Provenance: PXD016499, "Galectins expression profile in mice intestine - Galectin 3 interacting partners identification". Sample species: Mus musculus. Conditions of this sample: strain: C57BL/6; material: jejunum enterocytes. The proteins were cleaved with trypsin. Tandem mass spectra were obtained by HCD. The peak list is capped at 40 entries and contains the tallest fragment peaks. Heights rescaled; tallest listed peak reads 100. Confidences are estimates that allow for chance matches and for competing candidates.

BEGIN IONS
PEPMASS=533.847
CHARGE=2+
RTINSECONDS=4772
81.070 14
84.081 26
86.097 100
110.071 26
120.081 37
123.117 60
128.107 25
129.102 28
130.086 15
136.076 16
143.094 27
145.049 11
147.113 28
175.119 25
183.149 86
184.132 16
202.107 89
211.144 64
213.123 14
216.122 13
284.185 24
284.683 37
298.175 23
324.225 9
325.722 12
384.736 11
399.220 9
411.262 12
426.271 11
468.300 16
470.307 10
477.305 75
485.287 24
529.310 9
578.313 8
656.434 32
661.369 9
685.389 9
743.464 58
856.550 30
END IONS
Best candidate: LPLSPSLLVK - 0.99
Mods: none
Theoretical neutral mass: 1065.6798 Da
Explained intensity: 52%
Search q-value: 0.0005
Source protein: Phosphatidylinositol-4-phosphate 3-kinase catalytic subunit type 2 beta (Pik3c2b, E9QAN8)
Residues: 1037-1046
Protein's organism: Mus musculus
Residues the ladder does not order: P5-V9
Ions assigned: immonium K-NH3 (84.081), immonium L/I (86.097), y1-H2O (129.102), y1-NH3 (130.086), y1 (147.113), a2 (183.149), b2 (211.144), int(PLS) (298.175), b3 (324.225), b4 (411.262), y9-H2O 2+ (468.300), y9 2+ (477.305), y6 (656.434), y7 (743.464), y8 (856.550)